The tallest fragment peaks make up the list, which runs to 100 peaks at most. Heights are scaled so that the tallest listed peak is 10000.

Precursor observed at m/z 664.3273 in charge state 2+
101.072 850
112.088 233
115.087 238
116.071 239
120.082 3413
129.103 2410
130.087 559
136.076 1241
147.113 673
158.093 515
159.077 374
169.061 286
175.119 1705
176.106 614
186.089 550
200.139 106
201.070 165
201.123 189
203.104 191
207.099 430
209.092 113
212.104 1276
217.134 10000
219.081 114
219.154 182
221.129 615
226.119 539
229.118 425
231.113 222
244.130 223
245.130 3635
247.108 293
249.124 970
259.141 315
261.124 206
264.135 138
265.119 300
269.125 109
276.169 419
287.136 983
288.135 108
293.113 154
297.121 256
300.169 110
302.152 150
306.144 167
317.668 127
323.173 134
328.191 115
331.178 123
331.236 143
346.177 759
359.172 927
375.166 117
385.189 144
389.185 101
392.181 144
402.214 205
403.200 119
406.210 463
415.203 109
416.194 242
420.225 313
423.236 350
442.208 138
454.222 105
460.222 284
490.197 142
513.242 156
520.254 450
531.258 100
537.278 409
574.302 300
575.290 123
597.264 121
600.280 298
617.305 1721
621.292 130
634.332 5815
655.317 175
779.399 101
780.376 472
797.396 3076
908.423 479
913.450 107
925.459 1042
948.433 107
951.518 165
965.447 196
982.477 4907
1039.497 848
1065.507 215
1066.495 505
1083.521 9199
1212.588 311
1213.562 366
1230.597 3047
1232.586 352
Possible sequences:
* PFTGQYPNFTR - 0.99
Elemental formula: C62H86N16O17; Explained intensity: 83%; Bonds covered: 10 of 10; Protein: Phosphopentomutase (deoB, A0AAE6M909)
Annotation: {"Q immonium": 101.072, "R-NH3 immonium": 112.088, "F immonium": 120.082, "Y immonium": 136.076, "y1-NH3": 158.093, "int(TG)": 159.077, "y1": 175.119, "int(GQ)": 186.089, "int(PN)": 212.104, "a2": 217.134, "int(FT-CO)": 221.129, "int(FT-H2O)": 231.113, "b2": 245.130, "int(FT)": 249.124, "y2-NH3": 259.141, "int(YP)": 261.124, "int(TGQ-H2O)": 269.125, "y2": 276.169, "int(TGQ)": 287.136, "int(FTG-H2O)": 288.135, "int(FTG)": 306.144, "y5^2": 317.668, "b3": 346.177, "int(PNF)": 359.172, "int(YPN)": 375.166, "b4-H2O": 385.189, "int(QYP)": 389.185, "b4": 403.200, "y3-NH3": 406.210, "y3": 423.236, "y7-H2O^2": 454.222, "int(PNFT)": 460.222, "b5-H2O": 513.242, "y4-NH3": 520.254, "b5": 531.258, "y4": 537.278, "y5-NH3": 617.305, "y5": 634.332, "precursor-H2O^2": 655.317, "y6-NH3": 780.376, "y6": 797.396, "y7-NH3": 908.423, "y7": 925.459, "y8-NH3": 965.447, "y8": 982.477, "y9-H2O": 1065.507, "y9-NH3": 1066.495, "y9": 1083.521, "y10-H2O": 1212.588, "y10-NH3": 1213.562, "y10": 1230.597}

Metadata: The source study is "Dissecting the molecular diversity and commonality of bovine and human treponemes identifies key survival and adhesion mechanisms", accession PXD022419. The sample: material: cell pellet. Proteolysis: trypsin. Data were collected on Q Exactive.